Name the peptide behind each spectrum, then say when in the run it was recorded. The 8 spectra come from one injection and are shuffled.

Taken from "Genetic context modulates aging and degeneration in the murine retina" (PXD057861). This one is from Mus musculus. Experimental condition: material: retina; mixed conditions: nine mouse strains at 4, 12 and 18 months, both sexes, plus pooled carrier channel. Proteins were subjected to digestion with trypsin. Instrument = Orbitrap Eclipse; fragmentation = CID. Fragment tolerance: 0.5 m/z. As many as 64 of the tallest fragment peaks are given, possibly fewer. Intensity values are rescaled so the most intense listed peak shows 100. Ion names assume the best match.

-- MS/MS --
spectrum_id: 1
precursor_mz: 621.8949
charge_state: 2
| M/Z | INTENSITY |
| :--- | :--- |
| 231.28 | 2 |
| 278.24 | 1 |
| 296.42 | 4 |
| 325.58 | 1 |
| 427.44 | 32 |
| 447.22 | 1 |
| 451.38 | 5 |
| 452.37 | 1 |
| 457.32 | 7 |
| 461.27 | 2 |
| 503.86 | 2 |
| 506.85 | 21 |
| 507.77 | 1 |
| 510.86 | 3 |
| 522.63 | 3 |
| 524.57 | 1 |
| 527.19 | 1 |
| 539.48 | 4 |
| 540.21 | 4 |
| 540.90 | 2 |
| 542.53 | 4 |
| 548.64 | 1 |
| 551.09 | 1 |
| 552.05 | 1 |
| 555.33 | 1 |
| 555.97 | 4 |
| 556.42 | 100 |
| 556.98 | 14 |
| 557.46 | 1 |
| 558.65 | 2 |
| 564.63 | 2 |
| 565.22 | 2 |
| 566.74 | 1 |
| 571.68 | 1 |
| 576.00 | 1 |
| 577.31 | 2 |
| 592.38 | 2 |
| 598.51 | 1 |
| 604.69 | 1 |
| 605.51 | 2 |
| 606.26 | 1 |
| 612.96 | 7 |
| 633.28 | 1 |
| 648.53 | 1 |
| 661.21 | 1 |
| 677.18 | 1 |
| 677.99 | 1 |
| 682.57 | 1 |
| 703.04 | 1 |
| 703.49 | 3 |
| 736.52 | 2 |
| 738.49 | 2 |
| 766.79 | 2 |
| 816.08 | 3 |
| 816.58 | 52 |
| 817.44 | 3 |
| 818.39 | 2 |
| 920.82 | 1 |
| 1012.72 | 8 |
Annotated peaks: 231.28 (y2 +VL) | 427.44 (y4 +PV) | 703.49 (b4) | 816.58 (b5 +L) | 1012.72 (b7 +PV) | 612.96 (p-H2O++) | 817.44 (b5 isotope)
Suggested sequence: (+304.21)-MAPVLPVVL 98%
RT: 142.9 min

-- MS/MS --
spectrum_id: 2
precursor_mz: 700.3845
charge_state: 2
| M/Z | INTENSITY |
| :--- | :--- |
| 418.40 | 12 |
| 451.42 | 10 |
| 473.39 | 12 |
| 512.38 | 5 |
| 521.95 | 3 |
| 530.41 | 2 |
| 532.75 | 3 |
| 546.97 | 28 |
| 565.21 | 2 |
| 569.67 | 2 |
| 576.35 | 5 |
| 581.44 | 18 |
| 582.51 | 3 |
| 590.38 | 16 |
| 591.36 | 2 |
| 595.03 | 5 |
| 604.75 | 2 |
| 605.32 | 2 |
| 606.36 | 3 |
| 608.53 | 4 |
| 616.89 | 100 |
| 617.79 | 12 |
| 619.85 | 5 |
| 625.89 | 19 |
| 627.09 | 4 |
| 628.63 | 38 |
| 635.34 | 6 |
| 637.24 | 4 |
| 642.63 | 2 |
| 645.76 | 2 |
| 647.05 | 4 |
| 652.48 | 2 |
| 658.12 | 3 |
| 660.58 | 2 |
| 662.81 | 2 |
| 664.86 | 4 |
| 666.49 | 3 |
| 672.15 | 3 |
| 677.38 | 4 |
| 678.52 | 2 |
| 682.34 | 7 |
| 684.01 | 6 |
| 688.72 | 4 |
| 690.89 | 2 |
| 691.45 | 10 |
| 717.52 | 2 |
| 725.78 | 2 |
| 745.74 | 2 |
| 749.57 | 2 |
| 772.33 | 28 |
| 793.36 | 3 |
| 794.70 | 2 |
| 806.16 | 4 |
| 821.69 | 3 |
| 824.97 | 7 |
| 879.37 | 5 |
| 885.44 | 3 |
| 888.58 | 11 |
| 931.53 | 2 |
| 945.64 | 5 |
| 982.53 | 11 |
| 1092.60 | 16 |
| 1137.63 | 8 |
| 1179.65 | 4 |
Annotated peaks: 512.38 (y5) | 772.33 (y7 +PY) | 885.44 (y8 +L) | 982.53 (y9 +P) | 418.40 (b1 +(+304.21)-L) | 628.63 (b3 +PL) | 888.58 (b5 +PY) | 945.64 (b6 +G) | 1092.60 (b7 +F) | 1179.65 (b8 +S) | 691.45 (p-H2O++)
Suggested sequence: (+304.21)-LPLPYGFSAM 99%
RT: 141.1 min

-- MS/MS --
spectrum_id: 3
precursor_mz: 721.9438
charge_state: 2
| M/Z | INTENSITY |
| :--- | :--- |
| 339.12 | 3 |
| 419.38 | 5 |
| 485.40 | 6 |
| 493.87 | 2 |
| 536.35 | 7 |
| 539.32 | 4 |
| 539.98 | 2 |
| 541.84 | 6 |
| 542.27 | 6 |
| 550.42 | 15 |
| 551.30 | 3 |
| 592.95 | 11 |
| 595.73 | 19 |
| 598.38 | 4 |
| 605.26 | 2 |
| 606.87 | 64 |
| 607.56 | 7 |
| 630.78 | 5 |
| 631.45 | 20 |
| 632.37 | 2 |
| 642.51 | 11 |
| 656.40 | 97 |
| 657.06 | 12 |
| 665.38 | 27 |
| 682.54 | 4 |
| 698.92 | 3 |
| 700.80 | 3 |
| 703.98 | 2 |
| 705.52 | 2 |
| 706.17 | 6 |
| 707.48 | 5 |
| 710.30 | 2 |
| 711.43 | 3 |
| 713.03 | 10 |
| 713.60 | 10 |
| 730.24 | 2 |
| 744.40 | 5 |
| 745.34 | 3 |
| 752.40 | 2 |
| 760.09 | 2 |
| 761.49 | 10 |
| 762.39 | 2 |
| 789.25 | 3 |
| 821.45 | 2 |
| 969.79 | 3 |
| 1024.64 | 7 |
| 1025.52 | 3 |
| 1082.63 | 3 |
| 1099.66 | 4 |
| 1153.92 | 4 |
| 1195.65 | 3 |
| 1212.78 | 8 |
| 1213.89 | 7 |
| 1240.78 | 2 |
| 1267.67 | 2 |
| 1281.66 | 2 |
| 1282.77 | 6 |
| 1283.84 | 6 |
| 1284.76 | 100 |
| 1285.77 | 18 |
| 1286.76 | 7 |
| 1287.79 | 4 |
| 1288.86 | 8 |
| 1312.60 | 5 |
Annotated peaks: 682.54 (y6) | 1024.64 (y8 +WR) | 419.38 (b1 +(+304.21)-N) | 605.26 (b2 +W) | 761.49 (b3 +R) | 1099.66 (b6 +PQL) | 550.42 (b6++) | 1212.78 (b7 +L) | 606.87 (b7++) | 656.40 (b8++ +V) | 665.38 (y6-NH3) | 744.40 (b3-NH3) | 1082.63 (b6-NH3) | 1195.65 (b7-NH3) | 713.03 (p-H2O++) | 762.39 (b3 isotope) | 1025.52 (y8 isotope) | 1213.89 (b7 isotope)
Suggested sequence: (+304.21)-NWRPQLLVL 99%
RT: 109.2 min

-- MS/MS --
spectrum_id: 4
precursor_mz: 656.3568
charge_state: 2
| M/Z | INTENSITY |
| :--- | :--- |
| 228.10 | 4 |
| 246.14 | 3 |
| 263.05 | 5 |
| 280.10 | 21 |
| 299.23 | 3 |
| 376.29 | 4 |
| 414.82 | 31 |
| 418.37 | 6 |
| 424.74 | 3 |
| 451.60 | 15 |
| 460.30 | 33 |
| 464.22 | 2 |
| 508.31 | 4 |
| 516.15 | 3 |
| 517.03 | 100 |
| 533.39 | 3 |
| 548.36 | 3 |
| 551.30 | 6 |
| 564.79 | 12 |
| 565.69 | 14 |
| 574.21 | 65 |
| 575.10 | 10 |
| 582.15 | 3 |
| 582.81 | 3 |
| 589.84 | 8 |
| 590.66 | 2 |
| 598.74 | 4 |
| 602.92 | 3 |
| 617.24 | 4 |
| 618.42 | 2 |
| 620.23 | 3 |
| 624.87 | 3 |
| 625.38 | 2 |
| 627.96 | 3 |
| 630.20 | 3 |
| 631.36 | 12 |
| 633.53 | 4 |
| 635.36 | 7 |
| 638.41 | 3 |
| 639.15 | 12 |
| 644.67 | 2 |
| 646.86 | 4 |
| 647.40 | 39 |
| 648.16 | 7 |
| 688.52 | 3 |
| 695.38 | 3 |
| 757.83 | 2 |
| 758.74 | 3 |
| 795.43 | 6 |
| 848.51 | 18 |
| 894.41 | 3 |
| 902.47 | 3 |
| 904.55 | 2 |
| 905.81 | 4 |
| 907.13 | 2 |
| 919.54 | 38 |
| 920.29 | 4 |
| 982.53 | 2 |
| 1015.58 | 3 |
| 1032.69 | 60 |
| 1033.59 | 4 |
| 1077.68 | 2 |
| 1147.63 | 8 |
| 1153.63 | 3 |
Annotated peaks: 280.10 (y2 +NF) | 464.22 (y4 +AL) | 795.43 (y7 +NGC(+57.02)) | 894.41 (y8 +V) | 418.37 (b1 +(+304.21)-L) | 631.36 (b3 +VN) | 688.52 (b4 +G) | 848.51 (b5 +C(+57.02)) | 919.54 (b6 +A) | 1032.69 (b7 +L) | 263.05 (y2-NH3) | 376.29 (y3-NH3) | 902.47 (b6-NH3) | 1015.58 (b7-NH3) | 647.40 (p-H2O++) | 1033.59 (b7 isotope)
Suggested sequence: (+304.21)-LVNGC(+57.02)ALNF 99%
RT: 110.6 min

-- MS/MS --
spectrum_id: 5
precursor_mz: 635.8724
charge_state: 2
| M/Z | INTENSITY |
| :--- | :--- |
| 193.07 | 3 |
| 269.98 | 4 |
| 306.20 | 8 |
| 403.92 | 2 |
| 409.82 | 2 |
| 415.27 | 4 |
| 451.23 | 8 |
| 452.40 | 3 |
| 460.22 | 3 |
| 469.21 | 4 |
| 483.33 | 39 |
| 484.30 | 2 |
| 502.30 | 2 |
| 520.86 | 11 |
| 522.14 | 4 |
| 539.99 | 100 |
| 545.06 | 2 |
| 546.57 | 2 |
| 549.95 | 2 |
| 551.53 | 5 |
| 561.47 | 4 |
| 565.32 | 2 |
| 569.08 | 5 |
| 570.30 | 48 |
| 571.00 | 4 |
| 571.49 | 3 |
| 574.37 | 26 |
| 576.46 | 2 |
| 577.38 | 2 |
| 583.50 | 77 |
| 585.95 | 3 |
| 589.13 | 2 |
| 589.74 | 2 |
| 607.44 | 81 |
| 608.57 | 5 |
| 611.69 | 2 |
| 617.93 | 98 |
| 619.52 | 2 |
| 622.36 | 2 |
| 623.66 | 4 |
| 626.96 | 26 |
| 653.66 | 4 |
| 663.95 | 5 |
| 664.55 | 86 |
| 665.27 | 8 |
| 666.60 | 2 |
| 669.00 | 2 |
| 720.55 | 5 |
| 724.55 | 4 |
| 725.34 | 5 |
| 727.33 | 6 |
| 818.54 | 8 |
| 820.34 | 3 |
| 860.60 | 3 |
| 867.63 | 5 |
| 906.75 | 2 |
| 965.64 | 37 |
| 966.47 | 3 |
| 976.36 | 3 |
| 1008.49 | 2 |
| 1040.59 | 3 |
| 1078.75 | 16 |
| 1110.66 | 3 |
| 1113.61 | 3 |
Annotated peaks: 193.07 (y2 +SS) | 306.20 (y3 +L) | 607.44 (y6 +PGF) | 720.55 (y7 +L) | 867.63 (y8 +F) | 551.53 (b2 +(+304.21)-VF) | 664.55 (b3 +L) | 818.54 (b5 +PG) | 965.64 (b6 +F) | 1078.75 (b7 +L) | 626.96 (p-H2O++) | 608.57 (y6 isotope) | 966.47 (b6 isotope)
Suggested sequence: (+304.21)-VFLPGFLSS 99%
RT: 144.0 min

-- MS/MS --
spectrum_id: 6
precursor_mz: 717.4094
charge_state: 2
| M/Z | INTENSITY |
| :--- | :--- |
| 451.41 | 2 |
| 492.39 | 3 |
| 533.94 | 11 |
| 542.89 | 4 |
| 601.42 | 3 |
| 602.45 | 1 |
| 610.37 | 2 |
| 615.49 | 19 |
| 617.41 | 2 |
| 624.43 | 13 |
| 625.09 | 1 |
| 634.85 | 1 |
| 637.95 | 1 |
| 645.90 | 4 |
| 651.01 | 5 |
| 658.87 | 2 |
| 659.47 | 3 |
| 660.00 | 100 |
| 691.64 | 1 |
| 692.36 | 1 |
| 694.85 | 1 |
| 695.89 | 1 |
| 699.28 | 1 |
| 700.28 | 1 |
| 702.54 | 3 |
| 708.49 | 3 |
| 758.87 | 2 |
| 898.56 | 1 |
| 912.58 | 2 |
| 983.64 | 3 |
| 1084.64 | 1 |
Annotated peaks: 702.54 (b3 +(+304.21)-IHF) | 983.64 (b6 +PLA) | 492.39 (b6++) | 542.89 (b7++ +T) | 624.43 (b8++ +Y) | 660.00 (b9++ +A) | 533.94 (b7-H2O++) | 615.49 (b8-H2O++) | 708.49 (p-H2O++)
Suggested sequence: (+304.21)-IHFPLATYAP 99%
RT: 103.3 min

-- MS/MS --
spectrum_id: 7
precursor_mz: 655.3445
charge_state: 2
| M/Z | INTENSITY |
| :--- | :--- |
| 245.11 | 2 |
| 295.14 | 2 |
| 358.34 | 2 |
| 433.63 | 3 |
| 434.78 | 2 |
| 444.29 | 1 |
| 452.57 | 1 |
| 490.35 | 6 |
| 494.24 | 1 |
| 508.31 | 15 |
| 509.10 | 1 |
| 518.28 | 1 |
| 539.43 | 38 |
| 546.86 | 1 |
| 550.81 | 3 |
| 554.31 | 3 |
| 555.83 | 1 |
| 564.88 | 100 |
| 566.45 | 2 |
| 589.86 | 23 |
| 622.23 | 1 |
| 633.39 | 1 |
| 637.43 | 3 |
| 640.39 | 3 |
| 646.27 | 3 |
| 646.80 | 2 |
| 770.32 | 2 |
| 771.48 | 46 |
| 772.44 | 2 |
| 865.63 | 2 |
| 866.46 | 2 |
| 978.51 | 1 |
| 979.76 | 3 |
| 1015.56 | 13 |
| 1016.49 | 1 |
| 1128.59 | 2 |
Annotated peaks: 640.39 (b3 +(+304.21)-FST) | 1015.56 (b6 +MPF) | 539.43 (y4 or b2) | 771.48 (y6 or b4) | 646.27 (p-H2O++) | 1016.49 (b6 isotope)
Suggested sequence: (+304.21)-FSTMPFLY 95%
RT: 139.6 min

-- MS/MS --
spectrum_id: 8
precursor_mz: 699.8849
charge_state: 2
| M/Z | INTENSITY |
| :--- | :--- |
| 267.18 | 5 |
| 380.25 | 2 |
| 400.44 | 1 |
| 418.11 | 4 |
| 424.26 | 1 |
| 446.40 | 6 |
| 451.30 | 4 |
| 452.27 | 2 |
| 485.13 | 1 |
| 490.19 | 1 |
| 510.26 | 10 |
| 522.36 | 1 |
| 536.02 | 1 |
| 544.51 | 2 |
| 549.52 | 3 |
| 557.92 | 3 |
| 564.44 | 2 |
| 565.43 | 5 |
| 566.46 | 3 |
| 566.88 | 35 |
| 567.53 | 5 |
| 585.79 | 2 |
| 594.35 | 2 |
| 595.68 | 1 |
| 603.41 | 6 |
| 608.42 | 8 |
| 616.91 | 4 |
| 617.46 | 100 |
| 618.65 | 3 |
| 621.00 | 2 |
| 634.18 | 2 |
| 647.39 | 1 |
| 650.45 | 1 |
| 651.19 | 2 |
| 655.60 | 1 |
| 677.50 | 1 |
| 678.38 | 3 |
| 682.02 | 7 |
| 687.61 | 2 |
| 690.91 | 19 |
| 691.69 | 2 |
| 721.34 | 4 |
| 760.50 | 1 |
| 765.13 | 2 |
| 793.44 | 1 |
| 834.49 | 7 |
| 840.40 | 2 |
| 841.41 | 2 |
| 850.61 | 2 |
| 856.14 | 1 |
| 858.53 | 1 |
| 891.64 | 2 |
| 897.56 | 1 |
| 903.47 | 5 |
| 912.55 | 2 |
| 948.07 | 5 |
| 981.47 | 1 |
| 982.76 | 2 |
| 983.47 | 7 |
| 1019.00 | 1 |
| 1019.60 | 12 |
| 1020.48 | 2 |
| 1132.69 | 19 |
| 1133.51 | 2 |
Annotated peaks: 267.18 (y2 +TF) | 380.25 (y3 +L) | 565.43 (y5 +GQ) | 678.38 (y6 +L) | 549.52 (b2 +(+304.21)-LM) | 721.34 (b4 +GD) | 834.49 (b5 +L) | 891.64 (b6 +G) | 1019.60 (b7 +Q) | 1132.69 (b8 +L) | 690.91 (p-H2O++) | 1020.48 (b7 isotope) | 1133.51 (b8 isotope)
Suggested sequence: (+304.21)-LMGDLGQLTF 99%
RT: 141.7 min